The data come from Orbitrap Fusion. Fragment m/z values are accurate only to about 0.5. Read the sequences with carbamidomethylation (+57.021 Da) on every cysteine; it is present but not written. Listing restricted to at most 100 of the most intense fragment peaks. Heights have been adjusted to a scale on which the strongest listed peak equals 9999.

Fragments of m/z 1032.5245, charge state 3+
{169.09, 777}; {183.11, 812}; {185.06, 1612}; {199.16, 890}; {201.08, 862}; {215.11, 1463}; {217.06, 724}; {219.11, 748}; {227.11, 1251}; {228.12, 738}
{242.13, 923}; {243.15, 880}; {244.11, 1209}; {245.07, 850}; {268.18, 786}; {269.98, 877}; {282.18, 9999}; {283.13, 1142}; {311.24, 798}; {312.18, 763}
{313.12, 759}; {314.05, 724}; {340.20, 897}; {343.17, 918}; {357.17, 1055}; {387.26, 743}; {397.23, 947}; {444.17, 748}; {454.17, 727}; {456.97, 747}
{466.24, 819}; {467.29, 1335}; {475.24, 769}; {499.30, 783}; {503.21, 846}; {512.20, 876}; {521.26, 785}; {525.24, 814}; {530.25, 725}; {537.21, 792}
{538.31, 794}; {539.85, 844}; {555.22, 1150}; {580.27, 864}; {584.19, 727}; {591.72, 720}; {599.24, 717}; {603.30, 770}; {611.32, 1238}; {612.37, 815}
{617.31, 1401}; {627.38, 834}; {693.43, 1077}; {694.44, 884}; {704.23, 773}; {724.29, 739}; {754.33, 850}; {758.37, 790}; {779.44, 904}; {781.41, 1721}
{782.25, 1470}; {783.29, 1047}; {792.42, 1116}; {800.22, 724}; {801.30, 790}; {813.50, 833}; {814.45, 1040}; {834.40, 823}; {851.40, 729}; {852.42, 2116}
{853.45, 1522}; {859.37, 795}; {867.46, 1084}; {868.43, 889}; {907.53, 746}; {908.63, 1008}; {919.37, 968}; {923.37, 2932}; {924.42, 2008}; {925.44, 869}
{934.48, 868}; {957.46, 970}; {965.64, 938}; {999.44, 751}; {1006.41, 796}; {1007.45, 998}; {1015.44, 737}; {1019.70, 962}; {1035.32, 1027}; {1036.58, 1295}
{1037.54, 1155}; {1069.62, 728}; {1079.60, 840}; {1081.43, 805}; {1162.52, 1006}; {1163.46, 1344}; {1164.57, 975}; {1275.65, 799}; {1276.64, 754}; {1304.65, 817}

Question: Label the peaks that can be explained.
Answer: 185.06 -> y1, 282.18 -> y2, 397.23 -> y3, 199.16 -> y3^2, 512.20 -> y4, 611.32 -> y5, 724.29 -> y6, 781.41 -> y7, 852.42 -> y8, 923.37 -> y9, 1036.58 -> y10, 555.22 -> b6, 754.33 -> b8, 867.46 -> b9, 1079.60 -> b11, 957.46 -> b18^2, 834.40 -> y8-18, 537.21 -> b6-18, 1304.65 -> b13-18, 357.17 -> a4, 924.42 -> y9 isotope

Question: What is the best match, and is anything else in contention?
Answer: ASEPGLAQLLVDQIYENAM[Oxidation]IAAGLVDDPR[Label:13C(6)15N(4)] (prob. 99%)

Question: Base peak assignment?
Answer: m/z 282.18: y2, the last 2 residues (PR), charge 1+.

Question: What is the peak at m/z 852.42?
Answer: m/z 852.42 = y8; the last 8 residues (AGLVDDPR), charge 1+.

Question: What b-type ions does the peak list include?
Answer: b6, b8, b9, b11 and b18.